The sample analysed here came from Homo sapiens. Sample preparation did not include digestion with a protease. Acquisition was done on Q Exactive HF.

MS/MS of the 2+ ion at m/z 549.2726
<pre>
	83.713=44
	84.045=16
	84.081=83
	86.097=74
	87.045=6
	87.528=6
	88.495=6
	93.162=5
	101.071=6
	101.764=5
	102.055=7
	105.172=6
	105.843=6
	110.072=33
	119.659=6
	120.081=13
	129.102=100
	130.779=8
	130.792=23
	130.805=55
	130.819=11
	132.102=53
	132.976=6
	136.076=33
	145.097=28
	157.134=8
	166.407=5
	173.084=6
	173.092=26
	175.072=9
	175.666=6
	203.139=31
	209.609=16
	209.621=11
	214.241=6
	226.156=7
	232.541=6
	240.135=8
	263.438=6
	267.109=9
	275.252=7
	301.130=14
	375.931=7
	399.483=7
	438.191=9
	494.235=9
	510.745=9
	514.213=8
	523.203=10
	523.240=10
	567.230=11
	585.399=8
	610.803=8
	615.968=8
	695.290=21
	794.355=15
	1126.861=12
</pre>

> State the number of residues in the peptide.
Length: 10 residues.

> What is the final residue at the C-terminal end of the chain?
That is leucine or isoleucine (L/I).

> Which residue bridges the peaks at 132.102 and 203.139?
The gap comes to 71.037. The residue that fits is alanine (A), residue mass 71.037.

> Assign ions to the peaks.
* 132.10 = y(1) +L
* 203.14 = y(2) +A
* 301.13 = b(2) +YH
* 438.19 = b(3) +H
* 567.23 = b(4) +E
* 695.29 = b(6) +AG
* 794.36 = b(7) +V
* 84.05 = immonium E-H2O
* 86.10 = immonium L/I
* 102.06 = immonium E
* 110.07 = immonium H
* 136.08 = immonium Y

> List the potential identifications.
YHHEAGVTAL
Posterior probability: 99%